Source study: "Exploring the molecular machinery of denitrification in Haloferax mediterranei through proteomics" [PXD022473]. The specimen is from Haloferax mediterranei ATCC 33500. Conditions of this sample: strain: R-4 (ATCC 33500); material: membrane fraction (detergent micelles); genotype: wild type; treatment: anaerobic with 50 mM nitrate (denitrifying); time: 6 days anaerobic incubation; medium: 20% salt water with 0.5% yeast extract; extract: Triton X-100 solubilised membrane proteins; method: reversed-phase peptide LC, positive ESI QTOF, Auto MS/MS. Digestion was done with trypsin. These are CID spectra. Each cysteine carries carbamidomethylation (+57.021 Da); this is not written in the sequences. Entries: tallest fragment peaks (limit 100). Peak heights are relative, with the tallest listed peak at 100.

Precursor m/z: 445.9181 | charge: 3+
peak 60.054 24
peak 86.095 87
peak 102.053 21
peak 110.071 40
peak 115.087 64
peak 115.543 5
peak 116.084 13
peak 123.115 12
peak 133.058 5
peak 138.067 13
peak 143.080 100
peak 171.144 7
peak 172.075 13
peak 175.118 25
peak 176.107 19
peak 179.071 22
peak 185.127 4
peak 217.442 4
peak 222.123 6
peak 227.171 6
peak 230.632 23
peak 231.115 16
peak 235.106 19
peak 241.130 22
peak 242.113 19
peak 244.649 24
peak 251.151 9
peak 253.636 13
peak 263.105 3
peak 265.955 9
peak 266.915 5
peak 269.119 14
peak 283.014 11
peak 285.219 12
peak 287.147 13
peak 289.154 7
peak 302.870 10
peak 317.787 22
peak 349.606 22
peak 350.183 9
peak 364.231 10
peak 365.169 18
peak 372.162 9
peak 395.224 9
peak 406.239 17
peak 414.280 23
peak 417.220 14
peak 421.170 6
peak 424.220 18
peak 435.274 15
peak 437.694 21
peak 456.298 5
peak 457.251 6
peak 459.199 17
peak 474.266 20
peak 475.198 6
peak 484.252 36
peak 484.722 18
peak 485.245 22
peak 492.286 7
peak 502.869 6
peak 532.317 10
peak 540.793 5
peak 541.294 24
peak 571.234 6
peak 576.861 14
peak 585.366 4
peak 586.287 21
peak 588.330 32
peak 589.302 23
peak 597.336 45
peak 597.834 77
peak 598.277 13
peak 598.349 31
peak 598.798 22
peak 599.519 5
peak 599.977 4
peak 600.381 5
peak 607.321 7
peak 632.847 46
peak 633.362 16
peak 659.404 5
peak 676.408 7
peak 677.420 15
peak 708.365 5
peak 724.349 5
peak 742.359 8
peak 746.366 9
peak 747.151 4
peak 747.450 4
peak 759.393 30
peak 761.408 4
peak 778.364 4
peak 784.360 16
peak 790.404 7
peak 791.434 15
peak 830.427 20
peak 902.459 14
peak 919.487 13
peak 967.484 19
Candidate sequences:
* AALIHAGLDGIER (99%)
PTMs: none
Chemical formula: C58H98N18O18
Monoisotopic mass: 1334.7306 Da
Matched intensity: 40%
Bond coverage: 10 of 12
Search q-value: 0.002
Protein match: Glutamine synthetase 3 (glnA3, I3R176)
Position in protein: 360-372
Species: Haloferax mediterranei
Fragment assignments:
b2	143.080
imm L/I	86.095
a2	115.087
y12++	632.847
y11++	597.336
imm H	110.071
y9++	484.252
y11-H2O++	588.330
y7	759.393
y1	175.118
b5-H2O++	244.649
y5	589.302
imm E	102.053
y8	830.427
y4	474.266
y9	967.484
b10	919.487
internal LIH	364.231
y7-NH3	742.359
y10++	540.793
b8	747.450